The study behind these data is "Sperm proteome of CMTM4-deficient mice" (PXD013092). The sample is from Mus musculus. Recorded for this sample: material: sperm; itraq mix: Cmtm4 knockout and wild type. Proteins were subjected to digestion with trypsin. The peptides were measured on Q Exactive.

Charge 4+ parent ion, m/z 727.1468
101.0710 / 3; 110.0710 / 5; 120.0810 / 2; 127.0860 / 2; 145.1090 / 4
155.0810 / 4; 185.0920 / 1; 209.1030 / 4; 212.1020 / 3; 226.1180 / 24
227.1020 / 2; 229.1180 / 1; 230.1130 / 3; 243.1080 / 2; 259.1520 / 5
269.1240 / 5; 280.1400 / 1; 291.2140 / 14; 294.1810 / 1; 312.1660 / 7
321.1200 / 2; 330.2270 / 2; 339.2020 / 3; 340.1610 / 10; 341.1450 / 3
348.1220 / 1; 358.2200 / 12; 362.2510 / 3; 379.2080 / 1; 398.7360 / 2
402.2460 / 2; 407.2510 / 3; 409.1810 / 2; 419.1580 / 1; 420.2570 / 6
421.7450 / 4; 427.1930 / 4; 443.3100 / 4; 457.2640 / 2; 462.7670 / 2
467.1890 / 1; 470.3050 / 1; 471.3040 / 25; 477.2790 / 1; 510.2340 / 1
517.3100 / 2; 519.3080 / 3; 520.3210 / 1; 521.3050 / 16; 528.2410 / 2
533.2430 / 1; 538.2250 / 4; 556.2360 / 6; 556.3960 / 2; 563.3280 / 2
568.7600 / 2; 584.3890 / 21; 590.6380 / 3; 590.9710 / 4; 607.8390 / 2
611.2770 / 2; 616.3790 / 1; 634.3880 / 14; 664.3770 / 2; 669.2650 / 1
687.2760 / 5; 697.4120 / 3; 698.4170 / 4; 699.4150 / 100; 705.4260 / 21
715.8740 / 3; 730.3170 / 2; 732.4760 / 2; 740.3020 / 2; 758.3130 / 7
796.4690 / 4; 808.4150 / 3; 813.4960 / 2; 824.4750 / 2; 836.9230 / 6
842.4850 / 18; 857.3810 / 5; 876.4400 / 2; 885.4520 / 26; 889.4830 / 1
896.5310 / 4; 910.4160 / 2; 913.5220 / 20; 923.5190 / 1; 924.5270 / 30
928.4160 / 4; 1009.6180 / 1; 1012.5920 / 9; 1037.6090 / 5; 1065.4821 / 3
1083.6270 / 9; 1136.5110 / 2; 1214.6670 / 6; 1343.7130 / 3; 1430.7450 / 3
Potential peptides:
  (+144.10)-NVLLDPQLVPGGGASEMAVAHALTEK(+144.10), probability 0.99
Mods: an iTRAQ 4-plex tag on the N-terminus and an iTRAQ 4-plex tag on K26; Theoretical neutral mass: 2904.5623 Da; Organism: Mus musculus; Measured neutral mass: 2904.558 Da; Residues whose order the peaks leave open: G12-A14
Interpreted peaks:
101.0710: immonium Q
110.0710: immonium H
127.0860: PG-CO internal
145.1090: tag ion
155.0810: PG internal
209.1030: AH internal
212.1020: PGG internal
226.1180: PQ internal
229.1180: LD internal
243.1080: GGGA internal
259.1520: b1
269.1240: PGGG internal
280.1400: AHA internal
291.2140: y1
330.2270: a2
339.2020: PQL internal
340.1610: PGGGA internal
341.1450: DPQ internal
348.1220: SEM internal
358.2200: b2
379.2080: AVAH internal
402.2460: y2-H2O
419.1580: ASEM internal
420.2570: y2
421.7450: y6 2+
427.1930: PGGGAS internal
443.3100: a3
457.2640: y7 2+
471.3040: b3
521.3050: y3
556.3960: a4
584.3890: b4
590.6380: y17 3+
590.9710: y17 3+ isotope
607.8390: y10 2+
616.3790: y4-H2O
634.3880: y4
699.4150: b5
705.4260: y5
715.8740: y12 2+
796.4690: b6
808.4150: y15 2+
824.4750: y6-H2O
836.9230: y16 2+
842.4850: y6
876.4400: y17-H2O 2+
885.4520: y17 2+
896.5310: a7
913.5220: y7
924.5270: b7
1009.6180: a8
1012.5920: y8
1037.6090: b8
1083.6270: y9
1214.6670: y10
1343.7130: y11
1430.7450: y12